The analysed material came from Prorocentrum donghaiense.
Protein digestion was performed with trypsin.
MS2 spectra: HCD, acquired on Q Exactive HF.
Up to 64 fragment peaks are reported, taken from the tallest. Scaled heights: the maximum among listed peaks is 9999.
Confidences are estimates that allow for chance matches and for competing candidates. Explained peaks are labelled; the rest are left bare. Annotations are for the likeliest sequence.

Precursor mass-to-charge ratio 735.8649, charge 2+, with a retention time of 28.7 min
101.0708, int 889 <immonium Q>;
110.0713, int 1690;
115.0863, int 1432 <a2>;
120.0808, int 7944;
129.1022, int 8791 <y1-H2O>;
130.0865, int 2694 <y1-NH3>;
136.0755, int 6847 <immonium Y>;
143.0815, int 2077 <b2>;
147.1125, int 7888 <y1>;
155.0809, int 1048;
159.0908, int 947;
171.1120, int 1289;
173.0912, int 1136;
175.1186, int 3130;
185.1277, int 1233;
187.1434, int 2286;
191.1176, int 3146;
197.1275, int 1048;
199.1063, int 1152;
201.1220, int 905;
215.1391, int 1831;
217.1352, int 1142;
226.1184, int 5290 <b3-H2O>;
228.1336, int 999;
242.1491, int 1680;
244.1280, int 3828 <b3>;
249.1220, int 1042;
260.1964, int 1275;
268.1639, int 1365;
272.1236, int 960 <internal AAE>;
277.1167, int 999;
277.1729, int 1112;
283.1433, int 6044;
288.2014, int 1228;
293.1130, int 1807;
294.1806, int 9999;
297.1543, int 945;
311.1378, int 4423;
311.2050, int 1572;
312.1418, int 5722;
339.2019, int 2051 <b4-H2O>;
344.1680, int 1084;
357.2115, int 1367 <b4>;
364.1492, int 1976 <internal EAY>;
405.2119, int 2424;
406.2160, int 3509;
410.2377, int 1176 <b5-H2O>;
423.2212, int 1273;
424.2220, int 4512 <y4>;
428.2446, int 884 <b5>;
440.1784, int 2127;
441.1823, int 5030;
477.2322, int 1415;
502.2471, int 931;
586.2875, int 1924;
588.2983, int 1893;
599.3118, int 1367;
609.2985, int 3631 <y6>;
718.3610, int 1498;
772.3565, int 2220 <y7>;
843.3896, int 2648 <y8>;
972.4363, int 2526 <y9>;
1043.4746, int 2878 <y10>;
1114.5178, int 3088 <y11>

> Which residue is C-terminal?
K, that is, lysine.

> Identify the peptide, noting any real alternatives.
AATLAAEAYGQGGYK
Match confidence: 0.99

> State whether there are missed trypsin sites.
No, none.

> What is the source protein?
Uncharacterized protein (PCOR1329_LOCUS77282, A0ABN9XJ76, Prorocentrum cordatum), residues 104 to 118.

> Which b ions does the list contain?
b2, b3, b4 and b5.

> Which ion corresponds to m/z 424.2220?
The ion at m/z 424.2220 is y4, corresponding to the last 4 residues (GGYK), charge 1+.